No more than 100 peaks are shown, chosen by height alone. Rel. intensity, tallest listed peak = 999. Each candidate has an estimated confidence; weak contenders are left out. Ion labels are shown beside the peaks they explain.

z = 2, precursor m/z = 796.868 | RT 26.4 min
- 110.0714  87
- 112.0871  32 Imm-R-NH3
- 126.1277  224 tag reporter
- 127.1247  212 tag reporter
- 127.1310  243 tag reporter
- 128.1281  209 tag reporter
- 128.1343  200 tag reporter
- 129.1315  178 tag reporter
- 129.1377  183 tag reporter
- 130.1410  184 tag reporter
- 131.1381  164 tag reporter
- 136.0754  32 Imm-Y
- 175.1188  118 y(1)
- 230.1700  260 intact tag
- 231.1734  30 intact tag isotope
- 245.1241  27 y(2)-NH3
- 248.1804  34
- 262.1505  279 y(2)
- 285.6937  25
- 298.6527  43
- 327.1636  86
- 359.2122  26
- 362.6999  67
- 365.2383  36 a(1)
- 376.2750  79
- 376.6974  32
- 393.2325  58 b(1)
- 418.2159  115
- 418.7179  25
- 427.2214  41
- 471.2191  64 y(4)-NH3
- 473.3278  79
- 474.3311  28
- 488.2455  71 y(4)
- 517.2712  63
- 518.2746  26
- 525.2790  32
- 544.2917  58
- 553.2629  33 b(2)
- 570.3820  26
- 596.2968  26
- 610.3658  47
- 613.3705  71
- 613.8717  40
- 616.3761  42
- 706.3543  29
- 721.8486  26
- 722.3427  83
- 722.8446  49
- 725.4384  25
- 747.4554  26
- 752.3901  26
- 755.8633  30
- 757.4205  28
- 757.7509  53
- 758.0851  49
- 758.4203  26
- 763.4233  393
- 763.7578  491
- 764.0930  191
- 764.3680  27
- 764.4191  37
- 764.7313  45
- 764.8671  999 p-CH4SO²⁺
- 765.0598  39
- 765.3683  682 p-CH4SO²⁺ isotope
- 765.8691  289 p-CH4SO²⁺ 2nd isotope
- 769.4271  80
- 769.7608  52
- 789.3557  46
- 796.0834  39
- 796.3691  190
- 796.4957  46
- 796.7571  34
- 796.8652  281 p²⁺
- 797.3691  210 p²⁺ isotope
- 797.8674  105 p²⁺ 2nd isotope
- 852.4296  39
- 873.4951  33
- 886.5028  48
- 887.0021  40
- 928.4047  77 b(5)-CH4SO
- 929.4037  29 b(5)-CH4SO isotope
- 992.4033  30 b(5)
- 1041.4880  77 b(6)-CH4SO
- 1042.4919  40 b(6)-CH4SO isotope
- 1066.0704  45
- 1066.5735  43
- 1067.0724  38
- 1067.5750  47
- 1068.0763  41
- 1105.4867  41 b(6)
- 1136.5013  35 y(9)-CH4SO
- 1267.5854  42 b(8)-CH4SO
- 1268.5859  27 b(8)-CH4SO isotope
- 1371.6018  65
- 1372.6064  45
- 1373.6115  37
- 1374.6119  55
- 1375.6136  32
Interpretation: (tmt)-YC(cam)M(ox)EYIPESR (fairly confident)
Modifications: a TMT 6/10/11-plex tag on the N-terminus, carbamidomethylation on C2 and oxidation on M3
Calculated monoisotopic mass: 1591.7214 Da
Intensity explained: 59%
Cleavages seen: 6 of 9
Protein match: Histidine ammonia-lyase isoform X1 (hal, A0AC58IU14)
Species: Danio rerio

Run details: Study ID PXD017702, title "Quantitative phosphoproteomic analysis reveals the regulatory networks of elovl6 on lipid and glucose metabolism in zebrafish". Sample species: Danio rerio. Proteolysis: trypsin. Fragment spectra were generated by HCD and measured on Q Exactive Plus.